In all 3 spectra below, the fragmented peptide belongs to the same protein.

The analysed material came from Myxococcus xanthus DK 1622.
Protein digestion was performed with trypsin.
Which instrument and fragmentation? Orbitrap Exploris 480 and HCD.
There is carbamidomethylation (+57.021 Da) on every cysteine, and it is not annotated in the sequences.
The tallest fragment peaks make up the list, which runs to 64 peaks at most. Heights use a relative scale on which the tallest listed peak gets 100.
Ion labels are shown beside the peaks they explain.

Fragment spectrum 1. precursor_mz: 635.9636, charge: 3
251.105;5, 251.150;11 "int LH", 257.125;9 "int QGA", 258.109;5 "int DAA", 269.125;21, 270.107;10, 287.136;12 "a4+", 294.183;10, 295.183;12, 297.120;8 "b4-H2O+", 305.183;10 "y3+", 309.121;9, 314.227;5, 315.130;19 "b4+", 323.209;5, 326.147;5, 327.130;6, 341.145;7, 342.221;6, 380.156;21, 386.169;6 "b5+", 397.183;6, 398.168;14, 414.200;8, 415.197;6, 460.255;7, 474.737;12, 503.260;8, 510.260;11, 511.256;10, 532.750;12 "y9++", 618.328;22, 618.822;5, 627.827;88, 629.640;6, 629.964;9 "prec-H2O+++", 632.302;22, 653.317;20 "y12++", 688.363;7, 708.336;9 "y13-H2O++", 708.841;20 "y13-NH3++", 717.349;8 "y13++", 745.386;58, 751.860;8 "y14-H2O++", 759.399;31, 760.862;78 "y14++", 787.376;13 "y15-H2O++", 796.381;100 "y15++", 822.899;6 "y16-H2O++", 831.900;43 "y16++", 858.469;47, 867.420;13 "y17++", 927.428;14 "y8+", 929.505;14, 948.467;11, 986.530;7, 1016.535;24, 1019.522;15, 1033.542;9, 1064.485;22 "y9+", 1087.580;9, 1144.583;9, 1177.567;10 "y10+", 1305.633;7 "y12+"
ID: GDAAASQGALHETFNMASK 99%

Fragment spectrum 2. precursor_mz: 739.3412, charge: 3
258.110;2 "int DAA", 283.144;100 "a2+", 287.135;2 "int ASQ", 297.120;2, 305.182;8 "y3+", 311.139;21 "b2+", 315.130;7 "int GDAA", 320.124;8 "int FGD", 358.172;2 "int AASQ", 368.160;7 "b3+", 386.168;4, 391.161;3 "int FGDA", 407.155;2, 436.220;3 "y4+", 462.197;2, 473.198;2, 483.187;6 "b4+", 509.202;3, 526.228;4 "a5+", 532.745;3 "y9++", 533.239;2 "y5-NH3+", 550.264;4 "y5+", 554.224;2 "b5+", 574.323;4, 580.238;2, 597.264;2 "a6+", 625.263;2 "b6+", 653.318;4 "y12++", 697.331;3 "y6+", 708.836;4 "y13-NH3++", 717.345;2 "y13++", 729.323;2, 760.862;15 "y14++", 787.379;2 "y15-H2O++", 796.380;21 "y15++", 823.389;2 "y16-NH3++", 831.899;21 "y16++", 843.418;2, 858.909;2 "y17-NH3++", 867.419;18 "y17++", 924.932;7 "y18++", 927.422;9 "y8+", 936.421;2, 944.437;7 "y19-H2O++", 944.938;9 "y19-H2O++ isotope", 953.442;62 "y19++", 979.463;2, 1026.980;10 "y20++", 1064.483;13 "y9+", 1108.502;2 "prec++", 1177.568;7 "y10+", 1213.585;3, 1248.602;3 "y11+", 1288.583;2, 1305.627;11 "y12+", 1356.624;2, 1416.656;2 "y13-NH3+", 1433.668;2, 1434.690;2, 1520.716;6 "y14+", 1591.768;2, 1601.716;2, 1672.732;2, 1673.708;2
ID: YFGDAAASQGALHETFNMASK 99%

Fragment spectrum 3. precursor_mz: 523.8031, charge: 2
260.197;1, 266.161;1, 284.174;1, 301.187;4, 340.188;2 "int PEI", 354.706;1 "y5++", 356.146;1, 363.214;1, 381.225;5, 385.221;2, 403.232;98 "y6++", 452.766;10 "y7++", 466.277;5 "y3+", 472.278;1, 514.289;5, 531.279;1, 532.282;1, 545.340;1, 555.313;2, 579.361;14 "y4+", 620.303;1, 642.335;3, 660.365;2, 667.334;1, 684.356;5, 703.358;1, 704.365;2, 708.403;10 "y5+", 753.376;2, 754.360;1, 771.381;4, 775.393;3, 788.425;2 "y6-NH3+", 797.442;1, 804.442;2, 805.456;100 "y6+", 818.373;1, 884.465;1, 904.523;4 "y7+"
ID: AAVPEIYKR 99%

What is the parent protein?
Pyruvate dehydrogenase E1 component subunit alpha (pdhA, Q1D8Y8).

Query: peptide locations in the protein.
YFGDAAASQGALHETFNMASK (160-180), GDAAASQGALHETFNMASK (162-180), AAVPEIYKR (204-212).

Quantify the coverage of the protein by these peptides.
30 out of 389 residues (8%).